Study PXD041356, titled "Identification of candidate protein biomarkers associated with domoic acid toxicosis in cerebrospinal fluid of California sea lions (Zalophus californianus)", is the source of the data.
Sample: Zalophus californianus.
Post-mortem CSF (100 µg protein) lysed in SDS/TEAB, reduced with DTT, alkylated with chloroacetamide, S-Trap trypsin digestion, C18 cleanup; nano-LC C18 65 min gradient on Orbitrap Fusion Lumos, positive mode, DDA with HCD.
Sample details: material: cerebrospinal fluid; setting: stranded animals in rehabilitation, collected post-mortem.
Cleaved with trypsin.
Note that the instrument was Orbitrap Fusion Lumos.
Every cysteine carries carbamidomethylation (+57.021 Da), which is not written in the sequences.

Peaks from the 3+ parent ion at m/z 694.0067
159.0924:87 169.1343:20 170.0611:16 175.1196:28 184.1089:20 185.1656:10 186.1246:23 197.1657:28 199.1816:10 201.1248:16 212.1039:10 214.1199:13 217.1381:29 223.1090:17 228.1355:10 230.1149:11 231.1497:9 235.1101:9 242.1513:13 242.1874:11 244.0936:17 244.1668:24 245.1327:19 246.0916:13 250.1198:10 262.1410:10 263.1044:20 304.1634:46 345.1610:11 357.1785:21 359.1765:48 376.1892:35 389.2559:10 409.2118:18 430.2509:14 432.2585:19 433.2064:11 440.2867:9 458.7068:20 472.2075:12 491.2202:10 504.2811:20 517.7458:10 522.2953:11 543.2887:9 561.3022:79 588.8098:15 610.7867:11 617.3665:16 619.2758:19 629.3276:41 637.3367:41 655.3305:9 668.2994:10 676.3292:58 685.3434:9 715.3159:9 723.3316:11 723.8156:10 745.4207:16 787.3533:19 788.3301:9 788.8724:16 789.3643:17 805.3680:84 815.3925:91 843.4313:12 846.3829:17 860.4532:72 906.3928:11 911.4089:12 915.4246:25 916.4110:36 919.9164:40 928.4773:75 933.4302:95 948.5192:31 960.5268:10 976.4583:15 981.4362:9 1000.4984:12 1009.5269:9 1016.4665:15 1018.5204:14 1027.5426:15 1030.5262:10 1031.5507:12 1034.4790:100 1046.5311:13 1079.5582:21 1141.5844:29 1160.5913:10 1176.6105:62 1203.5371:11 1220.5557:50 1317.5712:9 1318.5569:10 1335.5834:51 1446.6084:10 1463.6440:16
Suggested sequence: KIFDLQDWTQEDEREK, 99%
Mods: none
Theoretical neutral mass: 2078.9909 Da
Precursor error: +3.5 ppm
Protein match: Succinate--CoA ligase [ADP-forming] subunit beta, mitochondrial (SUCLA2, A0A6J2CQI5)
Position in protein: 287-302
Organism: Zalophus californianus
Assignments:
* 1034.4790 = y8
* 933.4302 = y7
* 159.0924 = Imm-W
* 805.3680 = y6
* 561.3022 = y4
* 860.4532 = b7
* 676.3292 = y5
* 1335.5834 = y10
* 1220.5557 = y9
* 919.9164 = y14 2+
* 916.4110 = y7-NH3
* 376.1892 = internal-IFD
* 915.4246 = y7-H2O
* 186.1246 = b3-H2O 2+
* 357.1785 = internal-DLQ
* 458.7068 = y7-NH3 2+
* 504.2811 = b4
* 263.1044 = internal-FD
* 787.3533 = y6-H2O
* 432.2585 = y3
* 846.3829 = y13 2+
* 244.0936 = internal-QD
* 1463.6440 = y11
* 788.8724 = y12 2+
* 745.4207 = b6
* 617.3665 = b5
* 1016.4665 = y8-H2O
* 976.4583 = y15 2+
* 1046.5311 = b8
* 242.1513 = internal-LQ
* 911.4089 = y14-NH3 2+
* 843.4313 = b7-NH3
* 472.2075 = internal-DLQD
* 242.1874 = b2
* 230.1149 = internal-TQ
* 610.7867 = y9 2+
* 1203.5371 = y9-NH3
* 389.2559 = b3
* 1446.6084 = y11-NH3
* 723.8156 = y11-NH3 2+
* 212.1039 = internal-TQ-H2O
* 668.2994 = y10 2+
* 1318.5569 = y10-NH3
* 517.7458 = y8 2+
* 1317.5712 = y10-H2O
* 235.1101 = internal-FD-CO
* 543.2887 = y4-H2O
Likely interfering peptide: IMNVIGEPIDER, charge 2, m/z 693.36; its peaks: y1 175.1196, b2 245.1327, y2 304.1634, b3 359.1765, y5 629.3276, y7 815.3925, y8 928.4773, y9 1027.5426, y10 1141.5844